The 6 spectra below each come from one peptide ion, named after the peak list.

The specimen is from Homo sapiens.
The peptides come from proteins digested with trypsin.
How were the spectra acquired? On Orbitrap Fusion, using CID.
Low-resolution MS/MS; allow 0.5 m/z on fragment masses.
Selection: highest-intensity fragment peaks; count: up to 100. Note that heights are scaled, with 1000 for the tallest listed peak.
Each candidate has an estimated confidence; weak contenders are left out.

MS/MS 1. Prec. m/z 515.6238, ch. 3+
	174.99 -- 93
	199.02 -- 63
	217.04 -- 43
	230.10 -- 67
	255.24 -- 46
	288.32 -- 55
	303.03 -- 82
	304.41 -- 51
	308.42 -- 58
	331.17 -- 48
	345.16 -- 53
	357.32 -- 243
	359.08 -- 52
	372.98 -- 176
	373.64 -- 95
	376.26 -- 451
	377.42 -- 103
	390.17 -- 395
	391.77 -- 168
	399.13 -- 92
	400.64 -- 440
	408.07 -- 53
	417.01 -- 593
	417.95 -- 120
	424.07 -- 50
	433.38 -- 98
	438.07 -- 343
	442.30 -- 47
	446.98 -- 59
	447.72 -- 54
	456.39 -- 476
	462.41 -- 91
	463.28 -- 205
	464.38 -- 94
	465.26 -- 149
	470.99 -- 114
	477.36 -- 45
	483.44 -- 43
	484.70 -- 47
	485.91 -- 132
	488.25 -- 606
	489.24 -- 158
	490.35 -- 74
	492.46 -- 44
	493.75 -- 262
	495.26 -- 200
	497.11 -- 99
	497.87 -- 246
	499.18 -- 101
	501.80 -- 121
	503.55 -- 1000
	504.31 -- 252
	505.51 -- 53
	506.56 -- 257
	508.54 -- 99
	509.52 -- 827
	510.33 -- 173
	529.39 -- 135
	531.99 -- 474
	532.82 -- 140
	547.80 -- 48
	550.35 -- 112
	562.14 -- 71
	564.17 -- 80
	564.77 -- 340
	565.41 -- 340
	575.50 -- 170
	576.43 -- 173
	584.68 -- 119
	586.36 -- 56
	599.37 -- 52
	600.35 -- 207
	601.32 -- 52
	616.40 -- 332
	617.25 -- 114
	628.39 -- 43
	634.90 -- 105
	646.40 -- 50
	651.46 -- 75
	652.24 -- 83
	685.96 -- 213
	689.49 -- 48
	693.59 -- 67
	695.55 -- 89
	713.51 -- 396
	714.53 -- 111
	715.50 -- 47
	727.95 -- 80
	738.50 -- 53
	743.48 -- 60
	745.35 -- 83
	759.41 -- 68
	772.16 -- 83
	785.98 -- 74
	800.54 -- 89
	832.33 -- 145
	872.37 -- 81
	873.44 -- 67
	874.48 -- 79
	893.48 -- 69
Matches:
1) [+229.1629]-VISALSEQANQR (very high)
Modified residues: a TMT 6/10/11-plex tag on the N-terminus; Calculated mass: 1543.8521 Da; Protein: Kinesin-like protein KIF14 (KIF14, Q15058); Taxon: Homo sapiens
Assigned peaks: 174.99 y_1, 303.03 y_2, 373.64 y_6++, 391.77 b_6-H2O++, 400.64 b_6++, 417.01 y_7++, 442.30 b_2, 456.39 b_7-H2O++, 465.26 b_7++, 488.25 y_4, 489.24 y_4 isotope, 529.39 b_3, 564.77 b_9++, 600.35 b_4, 601.32 b_4 isotope, 616.40 y_5, 617.25 y_5 isotope, 685.96 b_11++, 713.51 b_5, 714.53 b_5 isotope, 745.35 y_6, 800.54 b_6, 832.33 y_7

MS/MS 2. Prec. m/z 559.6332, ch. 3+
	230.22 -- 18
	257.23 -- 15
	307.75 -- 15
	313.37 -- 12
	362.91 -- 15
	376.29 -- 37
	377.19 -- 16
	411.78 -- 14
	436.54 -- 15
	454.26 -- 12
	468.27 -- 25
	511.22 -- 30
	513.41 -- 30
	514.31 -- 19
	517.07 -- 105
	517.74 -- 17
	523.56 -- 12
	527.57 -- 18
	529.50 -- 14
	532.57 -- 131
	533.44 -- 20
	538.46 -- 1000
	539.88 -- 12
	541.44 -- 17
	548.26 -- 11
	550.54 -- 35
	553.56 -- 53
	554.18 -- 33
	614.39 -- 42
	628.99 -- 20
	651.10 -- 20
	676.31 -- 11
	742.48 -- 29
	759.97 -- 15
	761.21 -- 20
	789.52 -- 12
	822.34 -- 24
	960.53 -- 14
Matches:
1) [+229.1629]-M[+15.9949]PSM[+15.9949]NIQTHK[+229.1629] (high)
Modified residues: a TMT 6/10/11-plex tag on the N-terminus, oxidation on M1, oxidation on M4 and a TMT 6/10/11-plex tag on K10; Calculated mass: 1675.8791 Da; Protein: Neuroblast differentiation-associated protein AHNAK (AHNAK, Q09666); Taxon: Homo sapiens
Assigned peaks: 376.29 y_1, 468.27 b_6++, 513.41 y_2, 532.57 b_7++, 614.39 y_3, 742.48 y_4, 822.34 b_5

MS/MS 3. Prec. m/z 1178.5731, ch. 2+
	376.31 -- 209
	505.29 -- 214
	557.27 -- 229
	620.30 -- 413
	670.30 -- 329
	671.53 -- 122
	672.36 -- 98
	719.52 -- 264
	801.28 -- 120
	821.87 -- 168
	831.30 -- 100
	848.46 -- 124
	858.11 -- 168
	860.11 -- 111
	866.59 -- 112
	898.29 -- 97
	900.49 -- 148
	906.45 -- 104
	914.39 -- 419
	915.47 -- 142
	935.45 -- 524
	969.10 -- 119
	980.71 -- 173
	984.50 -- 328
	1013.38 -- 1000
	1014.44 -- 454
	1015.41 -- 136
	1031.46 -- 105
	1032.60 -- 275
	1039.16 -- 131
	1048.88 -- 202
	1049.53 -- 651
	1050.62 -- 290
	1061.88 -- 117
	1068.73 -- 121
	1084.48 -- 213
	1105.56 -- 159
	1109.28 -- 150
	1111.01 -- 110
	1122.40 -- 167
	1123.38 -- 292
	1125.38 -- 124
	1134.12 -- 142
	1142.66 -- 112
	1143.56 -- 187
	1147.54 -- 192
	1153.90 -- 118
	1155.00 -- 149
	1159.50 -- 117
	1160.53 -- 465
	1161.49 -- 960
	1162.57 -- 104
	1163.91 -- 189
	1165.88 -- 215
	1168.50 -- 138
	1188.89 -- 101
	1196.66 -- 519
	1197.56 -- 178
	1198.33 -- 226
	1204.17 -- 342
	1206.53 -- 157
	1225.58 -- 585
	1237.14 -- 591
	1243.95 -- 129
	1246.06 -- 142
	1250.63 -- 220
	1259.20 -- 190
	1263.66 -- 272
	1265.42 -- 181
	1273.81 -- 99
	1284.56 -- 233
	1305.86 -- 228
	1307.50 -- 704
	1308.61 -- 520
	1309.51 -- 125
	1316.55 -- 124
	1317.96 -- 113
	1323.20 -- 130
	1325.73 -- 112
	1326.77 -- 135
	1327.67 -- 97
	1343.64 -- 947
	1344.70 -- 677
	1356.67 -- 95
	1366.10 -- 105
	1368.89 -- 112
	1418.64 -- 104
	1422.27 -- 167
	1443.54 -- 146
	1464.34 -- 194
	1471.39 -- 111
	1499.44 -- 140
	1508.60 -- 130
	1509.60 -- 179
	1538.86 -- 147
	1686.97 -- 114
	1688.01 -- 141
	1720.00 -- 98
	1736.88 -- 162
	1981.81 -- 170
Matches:
1) [+42.0106]-AAGSDLLDEVFFNSEVDEK[+229.1629] (very high)
Modified residues: acetylation on the N-terminus and a TMT 6/10/11-plex tag on K19; Calculated mass: 2355.1321 Da; Protein: Transcription initiation factor TFIID subunit 4 (TAF4, O00268); Taxon: Homo sapiens
Assigned peaks: 376.31 y_1, 505.29 y_2, 557.27 b_6, 620.30 y_3, 670.30 b_7, 719.52 y_4, 848.46 y_5, 900.49 y_13++, 914.39 b_9, 915.47 b_9 isotope, 935.45 y_6, 1013.38 b_10, 1014.44 b_10 isotope, 1031.46 y_7-H2O, 1049.53 y_7, 1050.62 y_7 isotope, 1160.53 b_11, 1196.66 y_8, 1197.56 y_8 isotope, 1307.50 b_12, 1308.61 b_12 isotope, 1343.64 y_9, 1344.70 y_9 isotope, 1508.60 b_14, 1736.88 b_16

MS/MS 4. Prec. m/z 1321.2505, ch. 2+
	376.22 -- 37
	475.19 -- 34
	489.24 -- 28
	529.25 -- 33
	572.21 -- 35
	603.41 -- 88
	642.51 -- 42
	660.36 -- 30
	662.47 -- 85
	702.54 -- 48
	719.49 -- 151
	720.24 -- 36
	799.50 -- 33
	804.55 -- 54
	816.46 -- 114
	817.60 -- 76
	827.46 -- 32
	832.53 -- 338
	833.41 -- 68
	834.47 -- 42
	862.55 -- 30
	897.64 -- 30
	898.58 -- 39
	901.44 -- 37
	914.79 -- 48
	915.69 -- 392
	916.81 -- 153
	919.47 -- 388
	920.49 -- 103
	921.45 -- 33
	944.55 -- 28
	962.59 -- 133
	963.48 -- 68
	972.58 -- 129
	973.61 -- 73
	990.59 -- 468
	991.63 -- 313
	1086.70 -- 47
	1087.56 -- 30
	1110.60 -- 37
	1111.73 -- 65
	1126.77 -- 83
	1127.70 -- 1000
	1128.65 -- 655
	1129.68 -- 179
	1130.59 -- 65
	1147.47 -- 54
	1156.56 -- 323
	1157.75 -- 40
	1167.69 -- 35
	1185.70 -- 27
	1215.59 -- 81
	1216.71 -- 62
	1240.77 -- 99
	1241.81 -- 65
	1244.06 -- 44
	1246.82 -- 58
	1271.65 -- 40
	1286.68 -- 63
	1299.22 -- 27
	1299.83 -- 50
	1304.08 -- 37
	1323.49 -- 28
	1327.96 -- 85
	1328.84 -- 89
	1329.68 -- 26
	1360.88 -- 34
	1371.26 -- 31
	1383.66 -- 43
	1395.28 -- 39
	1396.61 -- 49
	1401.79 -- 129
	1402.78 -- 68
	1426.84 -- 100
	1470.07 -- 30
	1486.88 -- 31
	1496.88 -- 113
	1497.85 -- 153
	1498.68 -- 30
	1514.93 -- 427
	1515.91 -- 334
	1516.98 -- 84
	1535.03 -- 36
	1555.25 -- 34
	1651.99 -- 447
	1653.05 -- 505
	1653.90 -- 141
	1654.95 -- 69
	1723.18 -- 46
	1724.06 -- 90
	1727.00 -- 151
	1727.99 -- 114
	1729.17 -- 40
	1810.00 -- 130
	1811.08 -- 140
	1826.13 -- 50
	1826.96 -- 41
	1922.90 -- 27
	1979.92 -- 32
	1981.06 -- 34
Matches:
1) [+229.1629]-TPSFGISAPQVSIPDVNVNLK[+229.1629] (very high)
Modified residues: a TMT 6/10/11-plex tag on the N-terminus and a TMT 6/10/11-plex tag on K21; Calculated mass: 2640.4892 Da; Protein: Neuroblast differentiation-associated protein AHNAK (AHNAK, Q09666); Taxon: Homo sapiens
Assigned peaks: 376.22 y_1, 603.41 y_3, 662.47 b_4, 702.54 y_4, 719.49 b_5, 799.50 y_5-NH3, 804.55 a_6, 816.46 y_5, 817.60 y_5 isotope, 832.53 b_6, 833.41 b_6 isotope, 897.64 y_6-H2O, 898.58 y_6-NH3, 901.44 b_7-H2O, 915.69 y_6, 916.81 y_6 isotope, 919.47 b_7, 920.49 b_7 isotope, 962.59 a_8, 972.58 b_8-H2O, 973.61 b_8-H2O isotope, 990.59 b_8, 991.63 b_8 isotope, 1110.60 y_8-NH3, 1127.70 y_8, 1128.65 y_8 isotope, 1156.56 y_20++, 1215.59 b_10, 1216.71 b_10 isotope, 1240.77 y_9, 1241.81 y_9 isotope, 1327.96 y_10, 1328.84 y_10 isotope, 1401.79 b_12, 1402.78 b_12 isotope, 1426.84 y_11, 1486.88 a_13, 1496.88 b_13-H2O, 1497.85 b_13-NH3, 1498.68 b_13-NH3 isotope, 1514.93 b_13, 1515.91 b_13 isotope, 1651.99 y_13, 1653.05 y_13 isotope, 1723.18 y_14, 1727.00 b_15, 1727.99 b_15 isotope, 1810.00 y_15, 1811.08 y_15 isotope, 1826.13 b_16, 1826.96 b_16 isotope

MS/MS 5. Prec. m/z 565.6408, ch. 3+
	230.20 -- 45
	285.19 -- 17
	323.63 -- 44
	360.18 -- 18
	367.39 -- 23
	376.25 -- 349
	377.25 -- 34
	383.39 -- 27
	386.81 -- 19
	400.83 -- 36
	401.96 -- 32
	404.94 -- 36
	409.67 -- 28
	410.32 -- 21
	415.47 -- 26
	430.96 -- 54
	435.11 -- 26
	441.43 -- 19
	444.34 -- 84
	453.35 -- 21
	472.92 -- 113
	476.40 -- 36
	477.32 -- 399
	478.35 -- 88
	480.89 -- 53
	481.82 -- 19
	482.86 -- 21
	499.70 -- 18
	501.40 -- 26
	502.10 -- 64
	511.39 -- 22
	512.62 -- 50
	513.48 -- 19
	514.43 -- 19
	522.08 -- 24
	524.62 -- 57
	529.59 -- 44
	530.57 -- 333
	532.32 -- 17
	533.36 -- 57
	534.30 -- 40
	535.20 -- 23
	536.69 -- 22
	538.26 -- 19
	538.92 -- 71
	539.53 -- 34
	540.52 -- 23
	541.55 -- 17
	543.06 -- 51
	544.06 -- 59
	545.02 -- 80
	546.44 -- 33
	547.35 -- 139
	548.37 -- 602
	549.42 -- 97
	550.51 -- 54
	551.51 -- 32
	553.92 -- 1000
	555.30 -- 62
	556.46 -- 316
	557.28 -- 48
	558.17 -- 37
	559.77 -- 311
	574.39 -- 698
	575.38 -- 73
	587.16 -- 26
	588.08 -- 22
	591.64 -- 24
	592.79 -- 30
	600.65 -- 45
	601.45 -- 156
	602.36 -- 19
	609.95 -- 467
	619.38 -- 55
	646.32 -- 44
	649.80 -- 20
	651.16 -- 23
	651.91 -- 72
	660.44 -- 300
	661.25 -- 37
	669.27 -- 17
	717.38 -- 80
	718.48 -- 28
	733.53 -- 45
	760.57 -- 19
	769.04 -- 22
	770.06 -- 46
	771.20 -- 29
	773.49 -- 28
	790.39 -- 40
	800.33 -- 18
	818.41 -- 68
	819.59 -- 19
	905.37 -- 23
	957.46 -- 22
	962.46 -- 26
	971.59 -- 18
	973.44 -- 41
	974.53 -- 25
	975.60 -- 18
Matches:
1) [+229.1629]-SSGNAATSGNAATK[+229.1629] (very high)
Modified residues: a TMT 6/10/11-plex tag on the N-terminus and a TMT 6/10/11-plex tag on K14; Calculated mass: 1693.9001 Da; Protein: Poly(A) polymerase alpha (PAPOLA, P51003); Taxon: Homo sapiens
Assigned peaks: 376.25 y_1, 377.25 y_1 isotope, 444.34 b_8-H2O++, 472.92 b_9-H2O++, 477.32 y_2, 478.35 y_2 isotope, 547.35 a_4, 548.37 y_3, 549.42 y_3 isotope, 559.77 p-H2O+++, 574.39 b_11++, 601.45 y_4-H2O or b_12-NH3++, 609.95 b_12++, 619.38 y_4, 660.44 b_13++, 717.38 b_6, 718.48 b_6 isotope, 733.53 y_5, 818.41 b_7, 819.59 b_7 isotope, 905.37 b_8, 962.46 b_9

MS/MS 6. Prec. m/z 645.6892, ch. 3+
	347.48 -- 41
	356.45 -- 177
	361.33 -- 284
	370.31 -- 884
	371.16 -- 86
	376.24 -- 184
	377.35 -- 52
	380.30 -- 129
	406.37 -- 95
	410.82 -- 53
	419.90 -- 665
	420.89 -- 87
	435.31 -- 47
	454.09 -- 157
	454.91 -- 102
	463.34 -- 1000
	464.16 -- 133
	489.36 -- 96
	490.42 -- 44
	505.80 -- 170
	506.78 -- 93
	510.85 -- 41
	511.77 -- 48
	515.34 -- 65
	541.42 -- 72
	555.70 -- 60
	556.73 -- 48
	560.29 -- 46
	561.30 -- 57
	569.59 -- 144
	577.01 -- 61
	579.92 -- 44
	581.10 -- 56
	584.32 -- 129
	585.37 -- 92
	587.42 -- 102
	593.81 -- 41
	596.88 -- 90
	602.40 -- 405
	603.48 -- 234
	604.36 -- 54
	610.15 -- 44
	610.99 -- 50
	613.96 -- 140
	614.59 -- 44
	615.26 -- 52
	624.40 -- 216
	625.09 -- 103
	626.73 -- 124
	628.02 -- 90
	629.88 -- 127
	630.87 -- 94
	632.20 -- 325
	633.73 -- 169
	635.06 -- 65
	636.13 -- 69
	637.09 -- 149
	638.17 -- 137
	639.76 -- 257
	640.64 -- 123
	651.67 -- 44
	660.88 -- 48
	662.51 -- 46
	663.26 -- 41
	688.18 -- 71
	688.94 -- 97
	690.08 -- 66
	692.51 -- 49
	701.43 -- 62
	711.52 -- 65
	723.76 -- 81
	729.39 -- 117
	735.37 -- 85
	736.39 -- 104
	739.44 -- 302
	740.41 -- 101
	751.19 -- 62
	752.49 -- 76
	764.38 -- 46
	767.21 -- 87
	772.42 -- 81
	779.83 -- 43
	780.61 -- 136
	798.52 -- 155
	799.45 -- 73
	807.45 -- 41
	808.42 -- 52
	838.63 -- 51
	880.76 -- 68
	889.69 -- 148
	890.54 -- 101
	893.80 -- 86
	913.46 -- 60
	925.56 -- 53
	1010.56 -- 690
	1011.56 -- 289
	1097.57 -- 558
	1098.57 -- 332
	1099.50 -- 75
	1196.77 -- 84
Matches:
1) [+229.1629]-ATISHVSPDSLYLFR (very high)
Modified residues: a TMT 6/10/11-plex tag on the N-terminus; Calculated mass: 1934.0465 Da; Protein: Receptor-type tyrosine-protein phosphatase gamma (PTPRG, P23470); Taxon: Homo sapiens
Assigned peaks: 356.45 y_5++, 370.31 b_5++, 419.90 b_6++, 435.31 y_3, 463.34 b_7++, 505.80 y_8++, 515.34 b_3, 569.59 b_9++, 602.40 b_4, 639.76 p-H2O+++, 739.44 b_5, 740.41 b_5 isotope, 798.52 y_6, 799.45 y_6 isotope, 807.45 b_13++, 838.63 b_6, 913.46 y_7, 925.56 b_7, 1010.56 y_8, 1011.56 y_8 isotope, 1097.57 y_9, 1098.57 y_9 isotope, 1196.77 y_10